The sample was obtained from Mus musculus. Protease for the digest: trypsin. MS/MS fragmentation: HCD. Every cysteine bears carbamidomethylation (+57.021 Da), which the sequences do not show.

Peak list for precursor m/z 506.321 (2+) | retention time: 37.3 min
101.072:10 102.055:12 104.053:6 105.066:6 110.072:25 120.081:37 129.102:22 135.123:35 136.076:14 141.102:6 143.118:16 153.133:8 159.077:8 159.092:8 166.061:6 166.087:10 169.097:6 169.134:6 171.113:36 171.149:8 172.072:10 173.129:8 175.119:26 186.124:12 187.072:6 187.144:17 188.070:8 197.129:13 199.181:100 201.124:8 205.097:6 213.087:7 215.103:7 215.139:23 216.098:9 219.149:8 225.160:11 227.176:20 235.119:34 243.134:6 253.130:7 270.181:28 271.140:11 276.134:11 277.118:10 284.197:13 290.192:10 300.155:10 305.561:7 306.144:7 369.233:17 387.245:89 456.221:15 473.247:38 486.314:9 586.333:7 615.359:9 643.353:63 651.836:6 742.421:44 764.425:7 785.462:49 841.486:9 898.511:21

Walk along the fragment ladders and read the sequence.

With m/z 506.321 and charge 2+, the precursor has a neutral mass of 1010.627 Da.

y series read C-terminus first; origin at water plus a proton (19.018):
y1 153.133: +134.115 = K(+6.02)
y2 290.192: +137.059 = H
y3 387.245: +97.053 = P
y4 486.314: +99.069 = V
y5 615.359: +129.045 = E
y7 785.462: +170.103 = a gap consistent with A + V, or G + L/I
From the last y ion to the whole peptide (MH+): 226.17 = a mass that would fit L/I + L/I

Starting from a proton (1.007), the b series reads from the N-terminus:
b2 227.176: +226.169 = a mass that would fit L/I + L/I
b3 284.197: +57.021 = G

The complement of y 615.359 lies 113.09 from b 284.197: L/I

From these steps alone: [gap 226.169]GLEVPHK(+6.02). L is written for L/I.

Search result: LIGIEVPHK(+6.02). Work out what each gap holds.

226.169 Da is LI, whose residues add up to 226.168.
Its calculated mass is 1010.622 Da, and the precursor gives 1010.627.

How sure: 99%
Marked peaks: 199.181: a2 | 387.245: y3 | 785.462: y7 | 135.123: y1-H2O | 110.072: H immonium | 227.176: b2 | 369.233: y3-H2O | 284.197: b3 | 102.055: E immonium | 290.192: y2 | 300.155: GIE internal | 841.486: b8-H2O | 615.359: y5 | 486.314: y4 | 153.133: y1